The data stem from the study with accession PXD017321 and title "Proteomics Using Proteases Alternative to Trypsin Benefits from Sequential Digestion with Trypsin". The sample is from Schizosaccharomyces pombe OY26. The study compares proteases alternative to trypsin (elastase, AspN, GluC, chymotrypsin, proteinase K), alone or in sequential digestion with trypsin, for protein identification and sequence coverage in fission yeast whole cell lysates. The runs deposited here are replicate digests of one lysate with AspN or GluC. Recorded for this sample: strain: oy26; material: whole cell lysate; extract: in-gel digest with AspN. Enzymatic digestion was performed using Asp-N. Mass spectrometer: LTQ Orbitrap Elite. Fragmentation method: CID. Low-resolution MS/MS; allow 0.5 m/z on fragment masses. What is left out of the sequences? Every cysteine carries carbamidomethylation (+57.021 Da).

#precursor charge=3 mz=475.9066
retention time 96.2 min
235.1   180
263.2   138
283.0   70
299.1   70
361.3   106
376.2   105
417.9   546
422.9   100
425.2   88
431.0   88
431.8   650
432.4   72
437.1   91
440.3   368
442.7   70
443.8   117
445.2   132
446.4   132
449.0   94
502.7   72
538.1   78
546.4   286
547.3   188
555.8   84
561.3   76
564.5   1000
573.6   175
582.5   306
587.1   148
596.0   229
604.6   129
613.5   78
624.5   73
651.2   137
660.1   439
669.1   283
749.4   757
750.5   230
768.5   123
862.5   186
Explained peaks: 564.5: y6, 582.5: y11++, 263.2: b2 +DF, 376.2: b3 +I, 749.4: b6 +KNM, 862.5: b7 +I, 431.8: b7++, 561.3: b10++ +TGT, 669.1: b12++ +SQ, 445.2: y5-H2O, 422.9: b7-H2O++, 596.0: b11-H2O++, 660.1: b12-H2O++, 235.1: a2, 750.5: b6 M+1
Peptide: DFIKNMITGTSQA
Estimated confidence: confident
Elemental formula: C61H100N16O21S
Theoretical neutral mass: 1424.6970 Da
Error: +0.7 ppm
Share of listed intensity explained: 58%
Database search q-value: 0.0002
Observed mass: 1424.698 Da